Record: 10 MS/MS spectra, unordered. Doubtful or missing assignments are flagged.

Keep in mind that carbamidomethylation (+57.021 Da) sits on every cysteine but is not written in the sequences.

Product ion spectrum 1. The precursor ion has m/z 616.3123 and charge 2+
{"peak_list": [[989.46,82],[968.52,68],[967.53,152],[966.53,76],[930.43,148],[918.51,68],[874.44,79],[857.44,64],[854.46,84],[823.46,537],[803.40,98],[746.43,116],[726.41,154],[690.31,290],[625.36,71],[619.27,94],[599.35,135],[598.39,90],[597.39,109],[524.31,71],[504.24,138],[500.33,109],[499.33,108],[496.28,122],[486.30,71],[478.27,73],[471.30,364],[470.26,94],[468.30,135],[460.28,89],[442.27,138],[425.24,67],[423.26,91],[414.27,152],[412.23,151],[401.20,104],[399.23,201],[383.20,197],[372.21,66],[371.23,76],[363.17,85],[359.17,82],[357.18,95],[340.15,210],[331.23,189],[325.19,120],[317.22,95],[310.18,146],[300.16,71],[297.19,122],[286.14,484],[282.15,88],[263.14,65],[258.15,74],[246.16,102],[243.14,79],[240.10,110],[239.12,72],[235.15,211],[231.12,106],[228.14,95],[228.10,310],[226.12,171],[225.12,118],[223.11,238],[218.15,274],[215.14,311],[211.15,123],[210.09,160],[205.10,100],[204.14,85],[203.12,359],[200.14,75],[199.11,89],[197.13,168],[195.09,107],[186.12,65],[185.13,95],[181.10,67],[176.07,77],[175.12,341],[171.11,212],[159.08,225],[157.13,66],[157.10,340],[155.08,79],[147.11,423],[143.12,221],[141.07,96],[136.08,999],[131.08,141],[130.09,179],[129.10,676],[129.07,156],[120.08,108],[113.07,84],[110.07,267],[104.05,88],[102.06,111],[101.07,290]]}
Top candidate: ASSYPTTTLYK
Match probability: 99%
PTMs: none; Elemental formula: C56H86N12O19; Precursor error: -2.6 ppm; Species: Neurospora crassa
Annotation: y1 147.11, y2 310.18, y3 423.26, y4 524.31, y5 625.36, y6 726.41, y7 823.46, y7 2+ 412.23, b2 159.08, y1-H2O 129.10, y1-NH3 130.09, b2-H2O 141.07, b3-H2O 228.10, b7-H2O 690.31, a2 131.08, internal PTT-H2O 282.15, internal PTT 300.16, internal PTTT 401.20, Imm-Y 136.08

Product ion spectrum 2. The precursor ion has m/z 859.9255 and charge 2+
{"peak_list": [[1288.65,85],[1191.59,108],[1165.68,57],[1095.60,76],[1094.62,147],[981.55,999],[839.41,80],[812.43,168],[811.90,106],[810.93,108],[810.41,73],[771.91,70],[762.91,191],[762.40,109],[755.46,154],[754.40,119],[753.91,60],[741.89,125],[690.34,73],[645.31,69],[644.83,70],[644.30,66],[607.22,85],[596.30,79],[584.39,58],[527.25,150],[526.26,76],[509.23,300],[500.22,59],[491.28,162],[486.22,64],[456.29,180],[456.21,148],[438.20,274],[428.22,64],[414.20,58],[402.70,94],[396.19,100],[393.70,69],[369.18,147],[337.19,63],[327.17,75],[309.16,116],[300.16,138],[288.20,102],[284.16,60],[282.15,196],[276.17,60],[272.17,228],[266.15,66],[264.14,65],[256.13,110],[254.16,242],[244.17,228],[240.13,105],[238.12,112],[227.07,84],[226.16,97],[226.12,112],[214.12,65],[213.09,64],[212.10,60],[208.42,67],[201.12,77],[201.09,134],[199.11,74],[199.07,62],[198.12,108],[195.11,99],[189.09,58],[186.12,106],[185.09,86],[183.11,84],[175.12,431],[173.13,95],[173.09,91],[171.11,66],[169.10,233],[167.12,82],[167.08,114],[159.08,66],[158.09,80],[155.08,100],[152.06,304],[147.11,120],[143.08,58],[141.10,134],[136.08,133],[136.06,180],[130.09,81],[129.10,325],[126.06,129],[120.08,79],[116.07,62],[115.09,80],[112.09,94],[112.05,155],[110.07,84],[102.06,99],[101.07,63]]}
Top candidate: [Acetyl]-ASVS[Phospho]SALPEGNKPALR
Match probability: 75%
Other possibilities: [Acetyl]-ASVSS[Phospho]ALPEGNKPALR (20%)
Too few site-determining ions to place the modification firmly.
Species: Neurospora crassa
Annotation for the leading candidate: y1 175.12, y2 288.20, y4 456.29, y5 584.39, y7 755.46, y9 981.55, y9 2+ 491.28, y10 1094.62, y11 1165.68, b2 201.09, b3 300.16, y1-NH3 158.09, b3-H2O 282.15, b4-H3PO4 369.18, b5-H3PO4 456.21, b6-H3PO4 527.25, b6-H2O 607.22, a2 173.09, precursor-H3PO4 2+ 810.93, internal PEGNK 526.26, Imm-E 102.06, Imm-R-NH3 112.09

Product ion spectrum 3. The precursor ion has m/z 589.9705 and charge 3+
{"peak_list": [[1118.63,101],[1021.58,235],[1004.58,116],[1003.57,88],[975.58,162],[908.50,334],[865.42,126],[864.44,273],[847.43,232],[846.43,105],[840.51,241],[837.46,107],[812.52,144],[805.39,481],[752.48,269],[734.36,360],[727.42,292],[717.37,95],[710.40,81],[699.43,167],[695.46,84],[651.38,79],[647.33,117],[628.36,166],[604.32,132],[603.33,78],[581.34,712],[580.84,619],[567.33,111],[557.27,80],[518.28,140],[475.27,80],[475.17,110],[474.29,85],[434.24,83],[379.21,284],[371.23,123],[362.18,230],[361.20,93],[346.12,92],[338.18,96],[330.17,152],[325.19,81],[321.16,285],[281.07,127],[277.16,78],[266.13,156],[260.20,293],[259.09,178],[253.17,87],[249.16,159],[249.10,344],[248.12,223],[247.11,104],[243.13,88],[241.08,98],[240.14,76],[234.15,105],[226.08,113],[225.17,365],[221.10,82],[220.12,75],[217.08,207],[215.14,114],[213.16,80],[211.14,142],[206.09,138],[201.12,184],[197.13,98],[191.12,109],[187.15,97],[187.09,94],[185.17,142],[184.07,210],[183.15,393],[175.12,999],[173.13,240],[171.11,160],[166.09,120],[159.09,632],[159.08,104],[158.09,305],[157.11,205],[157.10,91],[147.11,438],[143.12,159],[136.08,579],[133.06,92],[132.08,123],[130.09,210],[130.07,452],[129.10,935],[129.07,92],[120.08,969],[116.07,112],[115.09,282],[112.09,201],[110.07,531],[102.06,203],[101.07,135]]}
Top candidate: QHILEWGVASEEELK
Match probability: 99%
PTMs: none; Elemental formula: C79H122N20O26; Precursor error: +3.3 ppm; Species: Neurospora crassa
Annotation: y1 147.11, y2 260.20, y5 647.33, y6 734.36, y7 805.39, b2 266.13, b3 379.21, b7 864.44, y1-H2O 129.10, y1-NH3 130.09, y3-H2O 371.23, b2-H2O 248.12, b2-NH3 249.10, b3-H2O 361.20, b3-NH3 362.18, b4-H2O 474.29, b4-NH3 475.27, b5-H2O 603.33, b5-NH3 604.32, b7-H2O 846.43, a1 101.07, internal SEE 346.12, internal SEEE 475.17, Imm-E 102.06, Imm-H 110.07, Imm-W 159.09

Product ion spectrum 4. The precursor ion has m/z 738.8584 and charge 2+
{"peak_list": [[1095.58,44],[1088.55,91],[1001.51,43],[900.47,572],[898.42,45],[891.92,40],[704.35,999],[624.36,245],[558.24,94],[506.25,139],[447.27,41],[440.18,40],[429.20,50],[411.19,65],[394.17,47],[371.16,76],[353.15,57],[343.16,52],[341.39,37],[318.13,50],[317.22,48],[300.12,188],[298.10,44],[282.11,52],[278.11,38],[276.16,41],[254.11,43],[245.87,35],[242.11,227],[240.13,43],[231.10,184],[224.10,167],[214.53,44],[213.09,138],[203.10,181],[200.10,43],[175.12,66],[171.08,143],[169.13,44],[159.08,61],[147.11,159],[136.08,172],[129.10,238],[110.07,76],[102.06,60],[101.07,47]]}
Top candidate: ASTESTPVPTTEEK
Match probability: 99%
PTMs: none; Elemental formula: C61H101N15O27; Precursor error: +2.1 ppm; Species: Neurospora crassa
Annotation: y1 147.11, y4 506.25, y6 704.35, y8 900.47, y10 1088.55, b2 159.08, y1-H2O 129.10, b3-H2O 242.11, b4-H2O 371.16, internal TT 203.10, internal TE-H2O 213.09, internal TE 231.10, internal STE-H2O 300.12, internal STE 318.13, internal PTTE 429.20, internal PTTEE 558.24, Imm-E 102.06

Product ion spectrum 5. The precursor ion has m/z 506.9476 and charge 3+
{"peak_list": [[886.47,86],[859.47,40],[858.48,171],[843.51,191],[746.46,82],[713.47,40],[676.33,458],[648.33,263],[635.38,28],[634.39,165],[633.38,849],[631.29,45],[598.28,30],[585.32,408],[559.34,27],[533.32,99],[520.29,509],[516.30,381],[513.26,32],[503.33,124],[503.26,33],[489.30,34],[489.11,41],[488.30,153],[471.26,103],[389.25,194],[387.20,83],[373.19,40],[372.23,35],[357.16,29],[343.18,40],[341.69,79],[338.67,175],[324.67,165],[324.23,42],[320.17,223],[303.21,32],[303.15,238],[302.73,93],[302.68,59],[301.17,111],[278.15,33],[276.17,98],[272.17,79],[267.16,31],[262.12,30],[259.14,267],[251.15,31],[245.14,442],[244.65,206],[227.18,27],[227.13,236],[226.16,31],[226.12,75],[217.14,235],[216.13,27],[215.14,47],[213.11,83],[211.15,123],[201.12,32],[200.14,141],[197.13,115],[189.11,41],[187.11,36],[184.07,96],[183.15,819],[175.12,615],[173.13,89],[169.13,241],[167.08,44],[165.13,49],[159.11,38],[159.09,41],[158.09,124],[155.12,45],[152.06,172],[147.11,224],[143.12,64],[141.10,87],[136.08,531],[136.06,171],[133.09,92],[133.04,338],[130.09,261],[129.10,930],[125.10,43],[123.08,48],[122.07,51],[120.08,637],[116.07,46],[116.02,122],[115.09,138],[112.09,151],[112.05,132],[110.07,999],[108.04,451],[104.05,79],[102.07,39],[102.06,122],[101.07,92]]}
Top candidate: YRPVCPIIMITR
Match probability: 99%
PTMs: only the fixed ones; Elemental formula: C68H115N19O16S2; Precursor error: -0.1 ppm; Species: Neurospora crassa
Annotation: y1 175.12, y2 276.17, y3 389.25, y4 520.29, y5 633.38, y6 746.46, y7 843.51, b2 320.17, b4 516.30, b5 676.33, b5 2+ 338.67, b6 2+ 387.20, b7 886.47, y1-NH3 158.09, y2-NH3 259.14, y3-NH3 372.23, y4-NH3 503.26, b2-NH3 303.15, a5 648.33, internal PII 324.23, Imm-M 104.05, Imm-R-NH3 112.09, Imm-C(cam) 133.04, Imm-Y 136.08

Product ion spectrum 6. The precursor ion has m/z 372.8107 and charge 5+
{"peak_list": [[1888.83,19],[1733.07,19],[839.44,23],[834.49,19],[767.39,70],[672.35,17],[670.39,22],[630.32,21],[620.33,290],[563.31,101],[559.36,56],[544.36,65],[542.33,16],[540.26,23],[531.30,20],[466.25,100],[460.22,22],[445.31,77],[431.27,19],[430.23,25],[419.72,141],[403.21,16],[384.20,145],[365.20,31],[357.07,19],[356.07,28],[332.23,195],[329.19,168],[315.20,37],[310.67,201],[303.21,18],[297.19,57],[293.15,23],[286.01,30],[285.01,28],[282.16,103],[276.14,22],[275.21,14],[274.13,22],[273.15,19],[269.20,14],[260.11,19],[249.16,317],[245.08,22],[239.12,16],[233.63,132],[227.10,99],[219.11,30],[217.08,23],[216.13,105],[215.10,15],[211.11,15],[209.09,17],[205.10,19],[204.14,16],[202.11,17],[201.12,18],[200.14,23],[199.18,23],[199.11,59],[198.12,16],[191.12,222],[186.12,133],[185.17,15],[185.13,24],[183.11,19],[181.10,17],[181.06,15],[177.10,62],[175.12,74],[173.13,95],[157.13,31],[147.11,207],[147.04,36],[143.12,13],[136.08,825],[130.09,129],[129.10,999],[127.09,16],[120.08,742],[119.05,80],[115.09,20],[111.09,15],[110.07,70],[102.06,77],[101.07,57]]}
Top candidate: SKVDELKPEFQNIGKK
Match probability: 99%
PTMs: none; Elemental formula: C83H138N22O26; Precursor error: +1.0 ppm; Species: Neurospora crassa
Annotation: y1 147.11, y2 275.21, y3 332.23, y4 445.31, y5 559.36, y7 834.49, b2 216.13, b3 315.20, b4 430.23, b6 672.35, y1-H2O 129.10, y1-NH3 130.09, y5-NH3 542.33, y6-NH3 670.39, b2-H2O 198.12, b2-NH3 199.11, b3-H2O 297.19, Imm-Q 101.07, Imm-E 102.06, Imm-F 120.08

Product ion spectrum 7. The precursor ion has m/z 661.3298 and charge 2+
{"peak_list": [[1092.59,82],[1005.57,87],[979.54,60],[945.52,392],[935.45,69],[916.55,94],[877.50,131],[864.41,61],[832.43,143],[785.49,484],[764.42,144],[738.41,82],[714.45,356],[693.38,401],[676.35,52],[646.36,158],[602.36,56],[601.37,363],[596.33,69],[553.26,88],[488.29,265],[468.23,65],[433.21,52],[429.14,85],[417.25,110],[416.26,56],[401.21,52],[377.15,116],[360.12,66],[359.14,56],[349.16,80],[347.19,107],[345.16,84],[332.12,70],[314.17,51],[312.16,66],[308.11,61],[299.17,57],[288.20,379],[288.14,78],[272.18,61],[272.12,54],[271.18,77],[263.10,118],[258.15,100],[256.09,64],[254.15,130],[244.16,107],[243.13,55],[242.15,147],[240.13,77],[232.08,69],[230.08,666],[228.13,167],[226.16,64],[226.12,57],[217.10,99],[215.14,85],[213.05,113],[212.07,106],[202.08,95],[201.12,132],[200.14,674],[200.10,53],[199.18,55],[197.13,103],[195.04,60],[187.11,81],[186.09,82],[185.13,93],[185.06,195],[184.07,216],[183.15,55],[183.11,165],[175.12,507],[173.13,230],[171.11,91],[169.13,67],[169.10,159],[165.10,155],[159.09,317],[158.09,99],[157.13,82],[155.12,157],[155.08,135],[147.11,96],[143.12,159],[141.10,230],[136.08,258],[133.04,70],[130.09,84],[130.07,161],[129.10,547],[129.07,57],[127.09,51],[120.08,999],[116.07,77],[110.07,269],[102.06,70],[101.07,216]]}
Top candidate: DNFCALLAELR
Match probability: 99%
PTMs: only the fixed ones; Elemental formula: C57H92N16O18S; Precursor error: -3.5 ppm; Species: Neurospora crassa
Annotation: y1 175.12, y2 288.20, y3 417.25, y4 488.29, y5 601.37, y6 714.45, y7 785.49, y8 945.52, y9 1092.59, b2 230.08, b3 377.15, y1-NH3 158.09, y2-NH3 271.18, b2-H2O 212.07, b2-NH3 213.05, b3-H2O 359.14, b3-NH3 360.12, a2 202.08, internal LAE 314.17, internal CAL 345.16, Imm-E 102.06, Imm-F 120.08, Imm-C(cam) 133.04

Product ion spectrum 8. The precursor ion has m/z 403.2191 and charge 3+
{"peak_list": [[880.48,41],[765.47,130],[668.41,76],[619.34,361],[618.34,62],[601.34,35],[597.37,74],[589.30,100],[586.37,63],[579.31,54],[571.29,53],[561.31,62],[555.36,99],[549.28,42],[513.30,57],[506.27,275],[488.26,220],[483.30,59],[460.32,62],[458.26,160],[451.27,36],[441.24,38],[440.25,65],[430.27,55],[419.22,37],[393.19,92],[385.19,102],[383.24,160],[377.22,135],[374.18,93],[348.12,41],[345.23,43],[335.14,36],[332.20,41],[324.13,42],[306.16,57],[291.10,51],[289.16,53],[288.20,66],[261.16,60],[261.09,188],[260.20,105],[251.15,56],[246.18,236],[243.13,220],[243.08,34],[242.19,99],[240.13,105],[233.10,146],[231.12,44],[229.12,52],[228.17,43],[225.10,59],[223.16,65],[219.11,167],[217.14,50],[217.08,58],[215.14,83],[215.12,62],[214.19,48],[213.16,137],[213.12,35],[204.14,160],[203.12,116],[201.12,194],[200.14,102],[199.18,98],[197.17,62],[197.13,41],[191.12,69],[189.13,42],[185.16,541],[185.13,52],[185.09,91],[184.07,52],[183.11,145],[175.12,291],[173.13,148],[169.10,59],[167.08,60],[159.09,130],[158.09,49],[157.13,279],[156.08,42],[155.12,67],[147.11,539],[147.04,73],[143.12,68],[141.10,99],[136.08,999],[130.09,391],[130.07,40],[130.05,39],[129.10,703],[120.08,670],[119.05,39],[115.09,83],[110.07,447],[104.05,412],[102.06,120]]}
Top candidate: KLSEMLEMVK
Match probability: 99%
PTMs: none; Elemental formula: C52H94N12O16S2; Precursor error: +0.2 ppm; Species: Neurospora crassa
Annotation: y1 147.11, y2 246.18, y3 377.22, y4 506.27, y5 619.34, b2 242.19, b4 458.26, b5 589.30, y1-H2O 129.10, y1-NH3 130.09, y2-H2O 228.17, y4-H2O 488.26, y5-H2O 601.34, b4-H2O 440.25, b5-H2O 571.29, a2 214.19, a4 430.27, a5 561.31, internal SEM 348.12, internal EML 374.18, Imm-E 102.06, Imm-M 104.05

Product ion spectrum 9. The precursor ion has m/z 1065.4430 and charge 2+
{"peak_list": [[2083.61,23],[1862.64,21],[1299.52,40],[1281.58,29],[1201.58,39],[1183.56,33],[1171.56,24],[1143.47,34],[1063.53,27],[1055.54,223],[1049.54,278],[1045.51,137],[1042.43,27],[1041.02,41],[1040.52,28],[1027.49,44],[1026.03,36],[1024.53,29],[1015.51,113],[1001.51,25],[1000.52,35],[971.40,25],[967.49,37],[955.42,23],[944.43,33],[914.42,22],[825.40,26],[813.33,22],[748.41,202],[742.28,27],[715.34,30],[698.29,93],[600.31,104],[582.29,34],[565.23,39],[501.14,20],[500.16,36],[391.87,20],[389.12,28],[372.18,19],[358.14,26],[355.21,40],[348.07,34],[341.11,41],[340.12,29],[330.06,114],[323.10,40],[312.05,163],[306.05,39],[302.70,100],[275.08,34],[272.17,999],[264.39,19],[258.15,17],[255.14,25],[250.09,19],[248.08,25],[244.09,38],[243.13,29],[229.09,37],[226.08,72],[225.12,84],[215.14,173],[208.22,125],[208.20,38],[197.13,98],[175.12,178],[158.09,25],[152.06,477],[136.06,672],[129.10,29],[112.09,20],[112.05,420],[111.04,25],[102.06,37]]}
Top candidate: EIENNCAGVTTQDGTST[Phospho]PR
Match probability: 90%
PTMs: phosphorylation on T17; Elemental formula: C80H133N26O38PS; Precursor error: -0.8 ppm; Species: Neurospora crassa
Annotation: y1 175.12, y2 272.17, y6 698.29, y9 1042.43, y10 1143.47, b2 243.13, b3 372.18, y1-NH3 158.09, y2-NH3 255.14, y3-H3PO4 355.21, y6-H3PO4 600.31, y7-H3PO4 715.34, y9-H3PO4 944.43, y10-H3PO4 1045.51, y12-H3PO4 1201.58, b2-H2O 225.12, b6-H2O 742.28, b7-H2O 813.33, a1 102.06, a2 215.14, internal GVT 258.15, internal ENN-H2O 340.12, internal ENN 358.14, internal NNC 389.12, Imm-R-NH3 112.09

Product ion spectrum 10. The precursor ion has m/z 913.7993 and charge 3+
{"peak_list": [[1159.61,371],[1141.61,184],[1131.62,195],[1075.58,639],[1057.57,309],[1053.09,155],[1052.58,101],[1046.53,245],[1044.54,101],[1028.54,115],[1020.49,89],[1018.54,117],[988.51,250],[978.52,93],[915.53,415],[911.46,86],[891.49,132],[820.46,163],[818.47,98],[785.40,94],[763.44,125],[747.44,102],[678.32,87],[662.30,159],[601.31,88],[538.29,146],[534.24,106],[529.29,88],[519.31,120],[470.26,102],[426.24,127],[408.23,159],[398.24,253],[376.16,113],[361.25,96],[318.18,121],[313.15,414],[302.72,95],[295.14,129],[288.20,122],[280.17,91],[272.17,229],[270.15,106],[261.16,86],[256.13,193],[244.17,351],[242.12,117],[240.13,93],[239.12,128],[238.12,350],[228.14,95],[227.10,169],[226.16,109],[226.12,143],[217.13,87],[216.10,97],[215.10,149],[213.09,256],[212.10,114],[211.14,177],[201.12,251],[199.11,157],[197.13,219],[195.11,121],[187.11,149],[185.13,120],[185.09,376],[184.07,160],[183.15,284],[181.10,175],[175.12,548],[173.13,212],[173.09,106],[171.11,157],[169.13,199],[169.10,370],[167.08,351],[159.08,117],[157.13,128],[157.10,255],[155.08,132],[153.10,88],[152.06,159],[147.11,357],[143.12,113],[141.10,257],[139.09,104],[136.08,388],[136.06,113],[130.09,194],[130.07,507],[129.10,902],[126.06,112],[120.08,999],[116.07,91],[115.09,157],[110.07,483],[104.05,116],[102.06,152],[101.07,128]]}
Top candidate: TSAFRDPLSALPS[Phospho]AGLPSAGPFSATLK
Match probability: 90%
PTMs: phosphorylation on S13; Elemental formula: C120H192N31O40P; Precursor error: +2.9 ppm; Species: Neurospora crassa
Annotation: y1 147.11, y3 361.25, y5 519.31, y7 763.44, y8 820.46, y9 891.49, y10 978.52, y11 1075.58, y11 2+ 538.29, b6 678.32, b10 1046.53, b11 1159.61, y1-H2O 129.10, y1-NH3 130.09, y11-H2O 1057.57, y11-H2O 2+ 529.29, b3-H2O 242.12, b11-H2O 1141.61, b21-H3PO4 2+ 988.51, a11 1131.62, internal SAG 216.10, internal AGP 226.12, internal PSA-H2O 238.12, internal PSA 256.13, internal PSAG 313.15, Imm-F 120.08

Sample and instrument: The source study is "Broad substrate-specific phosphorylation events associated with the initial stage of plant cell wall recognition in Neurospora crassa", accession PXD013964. Organism(s): Neurospora crassa. Protease: trypsin. The data come from Q Exactive.